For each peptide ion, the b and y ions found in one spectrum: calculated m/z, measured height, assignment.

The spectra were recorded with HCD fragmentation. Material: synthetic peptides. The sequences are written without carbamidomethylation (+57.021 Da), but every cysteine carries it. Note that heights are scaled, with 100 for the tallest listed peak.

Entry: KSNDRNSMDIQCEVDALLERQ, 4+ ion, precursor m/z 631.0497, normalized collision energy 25
1) 147.076 88 "y1"
2) 273.156 10 "y4 2+"
3) 303.178 14 "y2"
4) 329.698 15 "y5 2+"
5) 422.730 18 "y7 2+"
6) 430.535 9 "b11 3+"
7) 432.220 63 "y3"
8) 472.264 26 "y8 2+"
9) 483.878 9 "b12 3+"
10) 524.727 7 "b9 2+"
11) 526.893 21 "b13 3+"
12) 545.304 100 "y4"
13) 559.915 9 "b14 3+"
14) 581.269 19 "b10 2+"
15) 598.258 19 "b15 3+"
16) 621.937 9 "b16 3+"
17) 645.299 66 "b11 2+"
18) 658.388 39 "y5"
19) 659.632 6 "b17 3+"
20) 725.314 32 "b12 2+"
21) 729.425 23 "y6"
22) 789.835 97 "b13 2+"
23) 792.374 25 "b20 3+"
24) 839.370 24 "b14 2+"
25) 844.452 100 "y7"
26) 896.883 43 "b15 2+"
27) 932.402 72 "b16 2+"
28) 933.421 24 "b8"
29) 943.521 53 "y8"
30) 988.944 31 "b17 2+"

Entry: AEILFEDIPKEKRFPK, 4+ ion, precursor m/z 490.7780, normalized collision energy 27
1) 147.113 1 "y1"
2) 201.087 52 "b2"
3) 244.166 1 "y2"
4) 314.171 12 "b3"
5) 338.219 4 "y5 2+"
6) 343.878 1 "y8 3+"
7) 381.573 2 "y9 3+"
8) 391.234 1 "y3"
9) 419.915 1 "y10 3+"
10) 427.255 2 "b4"
11) 462.930 3 "y11 3+"
12) 466.787 1 "y7 2+"
13) 471.926 2 "b12 3+"
14) 511.952 40 "y12 3+"
15) 515.314 19 "y8 2+"
16) 547.335 1 "y4"
17) 549.647 37 "y13 3+"
18) 571.856 12 "y9 2+"
19) 574.324 1 "b5"
20) 587.342 26 "y14 3+"
21) 629.369 21 "y10 2+"
22) 675.430 1 "y5"
23) 693.891 46 "y11 2+"
24) 703.366 4 "b6"
25) 707.385 1 "b12 2+"
26) 767.425 100 "y12 2+"
27) 804.473 1 "y6"
28) 818.393 1 "b7"
29) 823.967 26 "y13 2+"
30) 1029.620 3 "y8"

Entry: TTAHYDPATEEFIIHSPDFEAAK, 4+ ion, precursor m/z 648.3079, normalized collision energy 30
1) 147.113 23 "y1"
2) 203.103 22 "b2"
3) 218.150 16 "y2"
4) 289.187 16 "y3"
5) 345.148 15 "b6 2+"
6) 389.193 23 "y7 2+"
7) 393.674 14 "b7 2+"
8) 411.199 16 "b4"
9) 418.230 6 "y4"
10) 429.193 6 "b8 2+"
11) 432.709 2 "y8 2+"
12) 479.717 6 "b9 2+"
13) 501.238 30 "y9 2+"
14) 557.780 10 "y10 2+"
15) 565.298 17 "y5"
16) 574.262 16 "b5"
17) 614.322 10 "y11 2+"
18) 680.325 5 "y6"
19) 687.856 16 "y12 2+"
20) 689.289 100 "b6"
21) 752.378 16 "y13 2+"
22) 777.378 45 "y7"
23) 786.342 12 "b7"
24) 816.899 9 "y14 2+"
25) 830.392 4 "y22 3+"
26) 857.379 27 "b8"
27) 864.410 43 "y8"
28) 867.423 14 "y15 2+"
29) 958.427 6 "b9"
30) 1001.469 34 "y9"
31) 1114.553 15 "y10"
32) 1227.637 4 "y11"

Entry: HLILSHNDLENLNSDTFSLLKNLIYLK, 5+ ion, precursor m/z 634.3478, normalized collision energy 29
1) 147.113 5 "y1"
2) 251.150 11 "b2"
3) 260.197 5 "y2"
4) 351.208 2 "b6 2+"
5) 364.234 3 "b3"
6) 391.540 1 "b10 3+"
7) 408.230 2 "b7 2+"
8) 423.260 8 "y3"
9) 446.287 1 "y7 2+"
10) 465.743 23 "b8 2+"
11) 467.249 3 "b12 3+"
12) 477.318 1 "b4"
13) 502.829 1 "y8 2+"
14) 505.263 1 "b13 3+"
15) 522.285 26 "b9 2+"
16) 534.274 4 "b14 3+"
17) 536.344 3 "y4"
18) 559.371 1 "y9 2+"
19) 564.350 1 "b5"
20) 586.807 46 "b10 2+"
21) 602.887 10 "y10 2+"
22) 643.828 100 "b11 2+"
23) 676.421 11 "y11 2+"
24) 700.370 15 "b12 2+"
25) 726.945 18 "y12 2+"
26) 757.392 2 "b13 2+"
27) 763.471 4 "y6"
28) 784.458 16 "y13 2+"
29) 827.974 34 "y14 2+"
30) 884.996 29 "y15 2+"
31) 930.479 1 "b8"
32) 1004.650 3 "y8"
33) 1172.606 1 "b10"
34) 1204.766 2 "y10"

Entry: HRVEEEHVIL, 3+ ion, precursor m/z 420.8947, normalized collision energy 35
1) 132.102 8 "y1"
2) 147.587 1 "b2 2+"
3) 197.121 1 "b3 2+"
4) 245.186 7 "y2"
5) 261.643 2 "b4 2+"
6) 294.167 5 "b2"
7) 326.164 5 "b5 2+"
8) 390.685 25 "b6 2+"
9) 393.236 1 "b3"
10) 459.215 76 "b7 2+"
11) 508.749 2 "b8 2+"
12) 522.278 7 "b4"
13) 651.321 19 "b5"
14) 780.363 100 "b6"
15) 917.422 8 "b7"

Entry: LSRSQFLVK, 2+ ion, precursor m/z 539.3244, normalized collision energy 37
1) 147.113 52 "y1"
2) 246.181 25 "y2"
3) 286.661 4 "b5 2+"
4) 357.224 6 "b3"
5) 359.265 3 "y3"
6) 360.195 8 "b6 2+"
7) 416.737 2 "b7 2+"
8) 444.257 3 "b4"
9) 482.782 1 "y8 2+"
10) 506.334 1 "y4"
11) 572.315 34 "b5"
12) 719.383 100 "b6"
13) 721.424 2 "y6"
14) 832.468 75 "b7"
15) 931.536 21 "b8"
16) 964.557 2 "y8"

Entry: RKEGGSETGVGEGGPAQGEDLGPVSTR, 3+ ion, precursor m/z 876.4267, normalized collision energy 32
1) 175.119 9 "y1"
2) 276.167 8 "y2"
3) 280.164 1 "y5 2+"
4) 285.203 3 "b2"
5) 363.199 25 "y3"
6) 414.246 5 "b3"
7) 423.209 2 "b8 2+"
8) 451.720 10 "b9 2+"
9) 462.267 1 "y4"
10) 487.251 14 "y9 2+"
11) 501.254 4 "b10 2+"
12) 515.762 2 "y10 2+"
13) 529.765 4 "b11 2+"
14) 559.320 25 "y5"
15) 579.791 3 "y11 2+"
16) 594.286 8 "b12 2+"
17) 615.310 3 "y12 2+"
18) 615.321 3 "b6"
19) 616.341 59 "y6"
20) 622.797 6 "b13 2+"
21) 651.308 13 "b14 2+"
22) 663.836 23 "y13 2+"
23) 692.347 5 "y14 2+"
24) 699.834 5 "b15 2+"
25) 720.857 2 "y15 2+"
26) 729.425 44 "y7"
27) 735.353 11 "b16 2+"
28) 744.363 21 "b7"
29) 785.379 4 "y16 2+"
30) 799.382 14 "b17 2+"
31) 813.890 1 "y17 2+"
32) 827.893 5 "b18 2+"
33) 844.452 27 "y8"
34) 863.424 1 "y18 2+"
35) 892.414 3 "b19 2+"
36) 902.433 16 "b9"
37) 949.927 9 "b20 2+"
38) 973.495 35 "y9"
39) 1001.501 24 "b10"
40) 1006.469 2 "b21 2+"
41) 1006.980 2 "y21 2+"
42) 1030.516 100 "y10"
43) 1034.980 3 "b22 2+"
44) 1058.522 12 "b11"
45) 1158.575 24 "y11"
46) 1187.565 21 "b12"
47) 1229.612 13 "y12"
48) 1244.587 14 "b13"
49) 1301.608 35 "b14"
50) 1326.665 20 "y13"
51) 1383.686 7 "y14"
52) 1440.708 13 "y15"
53) 1469.698 5 "b16"
54) 1569.750 2 "y16"
55) 1626.772 7 "y17"

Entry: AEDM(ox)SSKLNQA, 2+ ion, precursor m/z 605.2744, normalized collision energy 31
1) 201.087 100 "b2"
2) 218.114 21 "y2"
3) 316.114 51 "b3"
4) 332.156 10 "y3"
5) 445.241 3 "y4"
6) 463.149 16 "b4"
7) 496.721 18 "b9 2+"
8) 505.235 12 "y9 2+"
9) 550.181 9 "b5"
10) 560.751 10 "b10 2+"
11) 573.336 15 "y5"
12) 637.213 7 "b6"
13) 660.367 28 "y6"
14) 747.400 55 "y7"
15) 765.308 11 "b7"
16) 878.392 28 "b8"
17) 894.435 15 "y8"
18) 992.435 45 "b9"
19) 1009.462 36 "y9"

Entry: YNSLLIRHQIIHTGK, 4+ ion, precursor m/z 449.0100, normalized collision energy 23
1) 147.113 4 "y1"
2) 204.134 1 "y2"
3) 221.624 1 "y4 2+"
4) 278.114 18 "b2"
5) 278.166 1 "y5 2+"
6) 305.182 4 "y3"
7) 333.191 2 "b8 3+"
8) 363.881 1 "y9 3+"
9) 365.146 1 "b3"
10) 375.877 2 "b9 3+"
11) 398.737 2 "y7 2+"
12) 401.575 4 "y10 3+"
13) 413.572 3 "b10 3+"
14) 439.270 15 "y11 3+"
15) 442.241 8 "y4"
16) 451.266 2 "b11 3+"
17) 467.267 2 "y8 2+"
18) 476.965 12 "y12 3+"
19) 499.283 4 "b8 2+"
20) 505.975 100 "y13 3+"
21) 543.990 78 "y14 3+"
22) 545.317 6 "y9 2+"
23) 555.325 6 "y5"
24) 563.312 4 "b9 2+"
25) 601.859 14 "y10 2+"
26) 619.854 4 "b10 2+"
27) 658.401 33 "y11 2+"
28) 668.409 2 "y6"
29) 676.396 1 "b11 2+"
30) 714.944 9 "y12 2+"
31) 758.460 1 "y13 2+"

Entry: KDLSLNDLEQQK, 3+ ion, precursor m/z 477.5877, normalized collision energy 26
1) 147.113 41 "y1"
2) 323.182 4 "y5 2+"
3) 357.213 14 "b3"
4) 393.703 5 "b7 2+"
5) 403.230 15 "y3"
6) 444.245 34 "b4"
7) 532.273 100 "y4"
8) 557.329 42 "b5"
9) 645.357 40 "y5"
10) 671.372 19 "b6"
11) 760.384 35 "y6"
12) 786.399 76 "b7"
13) 874.427 5 "y7"

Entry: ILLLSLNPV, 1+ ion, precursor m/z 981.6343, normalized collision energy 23
1) 215.139 10 "y2"
2) 227.175 3 "b2"
3) 329.182 12 "y3"
4) 340.259 14 "b3"
5) 442.266 2 "y4"
6) 453.344 13 "b4"
7) 529.298 8 "y5"
8) 540.376 25 "b5"
9) 642.382 9 "y6"
10) 653.460 32 "b6"
11) 755.466 5 "y7"
12) 767.503 100 "b7"
13) 864.555 3 "b8"

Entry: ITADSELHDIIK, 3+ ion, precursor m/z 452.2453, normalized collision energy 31
1) 147.113 99 "y1"
2) 187.144 76 "y3 2+"
3) 215.139 47 "b2"
4) 260.197 19 "y2"
5) 373.281 12 "y3"
6) 434.214 13 "b8 2+"
7) 477.766 69 "y8 2+"
8) 488.235 21 "b5"
9) 488.308 34 "y4"
10) 535.280 77 "y9 2+"
11) 570.798 100 "y10 2+"
12) 621.322 89 "y11 2+"
13) 625.367 58 "y5"
14) 738.451 45 "y6"
15) 867.493 41 "y7"
16) 954.525 42 "y8"
17) 982.448 22 "b9"
18) 1069.552 75 "y9"
19) 1095.532 20 "b10"

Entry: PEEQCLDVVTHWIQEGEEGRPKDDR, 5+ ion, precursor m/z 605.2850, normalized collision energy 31
1) 175.119 27 "y1"
2) 227.103 13 "b2"
3) 290.146 66 "y2"
4) 356.145 19 "b3"
5) 386.855 2 "y10 3+"
6) 422.225 12 "y7 2+"
7) 484.204 34 "b4"
8) 486.746 13 "y8 2+"
9) 551.268 9 "y9 2+"
10) 579.779 39 "y10 2+"
11) 617.963 40 "y15 3+"
12) 630.321 5 "y5"
13) 644.234 49 "b5"
14) 651.645 39 "y16 3+"
15) 654.798 7 "b11 2+"
16) 684.668 55 "y17 3+"
17) 708.329 24 "y12 2+"
18) 717.691 45 "y18 3+"
19) 747.838 11 "b12 2+"
20) 756.033 100 "y19 3+"
21) 764.871 23 "y13 2+"
22) 793.728 11 "y20 3+"
23) 804.380 5 "b13 2+"
24) 857.911 50 "y14 2+"
25) 868.409 3 "b14 2+"
26) 872.345 31 "b7"
27) 926.440 10 "y15 2+"
28) 971.414 4 "b8"
29) 976.964 10 "y16 2+"
30) 1026.498 3 "y17 2+"